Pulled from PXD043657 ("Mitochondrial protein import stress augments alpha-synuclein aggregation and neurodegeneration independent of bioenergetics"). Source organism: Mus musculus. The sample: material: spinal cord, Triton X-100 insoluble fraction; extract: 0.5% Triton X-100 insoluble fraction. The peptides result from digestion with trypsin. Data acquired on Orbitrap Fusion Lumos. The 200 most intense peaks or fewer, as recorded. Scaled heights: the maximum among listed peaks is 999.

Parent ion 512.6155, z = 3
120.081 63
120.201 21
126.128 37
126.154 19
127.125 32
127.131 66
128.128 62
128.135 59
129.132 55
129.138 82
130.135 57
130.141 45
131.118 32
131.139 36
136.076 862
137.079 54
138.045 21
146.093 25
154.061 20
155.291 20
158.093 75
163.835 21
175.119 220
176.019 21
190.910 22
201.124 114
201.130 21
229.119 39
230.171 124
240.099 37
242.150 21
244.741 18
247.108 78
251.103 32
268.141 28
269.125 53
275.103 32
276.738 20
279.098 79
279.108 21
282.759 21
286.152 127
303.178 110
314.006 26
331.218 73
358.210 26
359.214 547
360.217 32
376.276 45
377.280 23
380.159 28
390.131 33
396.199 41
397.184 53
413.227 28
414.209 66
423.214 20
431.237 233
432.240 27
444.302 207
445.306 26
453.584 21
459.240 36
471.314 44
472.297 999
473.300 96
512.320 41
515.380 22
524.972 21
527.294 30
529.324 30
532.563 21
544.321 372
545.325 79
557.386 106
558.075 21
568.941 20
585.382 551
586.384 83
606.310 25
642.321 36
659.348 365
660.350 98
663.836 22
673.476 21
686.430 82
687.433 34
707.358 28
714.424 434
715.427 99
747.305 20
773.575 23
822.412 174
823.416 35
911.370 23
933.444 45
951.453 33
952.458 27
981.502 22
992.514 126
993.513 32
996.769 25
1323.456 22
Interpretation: [+229.1629]-ELLEYDLQQR
Conf.: near certain
Alternative assignments: none
Modifications: a TMT 6/10/11-plex tag on the N-terminus; Chemical formula: C65[13C]4H111N16[15N]O22; Monoisotopic mass: 1534.8194 Da; Precursor error: +3.4 ppm; Bonds covered: 9 of 9; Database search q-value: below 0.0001
Identified fragments: [(175.119, "y1"), (303.178, "y2"), (431.237, "y3"), (544.321, "y4"), (659.348, "y5"), (822.412, "y6"), (951.453, "y7"), (359.214, "b1"), (472.297, "b2"), (585.382, "b3"), (714.424, "b4"), (992.514, "b6"), (158.093, "y1-NH3"), (286.152, "y2-NH3"), (413.227, "y3-H2O"), (414.209, "y3-NH3"), (527.294, "y4-NH3"), (642.321, "y5-NH3"), (933.444, "y7-H2O"), (331.218, "a1"), (444.302, "a2"), (557.386, "a3"), (686.430, "a4"), (201.124, "internal DL-CO"), (229.119, "internal DL"), (242.150, "internal LQ"), (251.103, "internal YD-CO"), (279.098, "internal YD"), (136.076, "imm Y"), (230.171, "intact tag"), (126.128, "reporter"), (127.125, "reporter"), (127.131, "reporter"), (128.128, "reporter"), (128.135, "reporter"), (129.132, "reporter"), (129.138, "reporter"), (130.135, "reporter"), (130.141, "reporter"), (131.139, "reporter"), (137.079, "imm Y isotope"), (360.217, "b1 isotope"), (432.240, "y3 isotope"), (445.306, "a2 isotope"), (473.300, "b2 isotope"), (545.325, "y4 isotope"), (586.384, "b3 isotope"), (660.350, "y5 isotope"), (687.433, "a4 isotope"), (715.427, "b4 isotope"), (823.416, "y6 isotope"), (952.458, "y7 isotope"), (993.513, "b6 isotope")]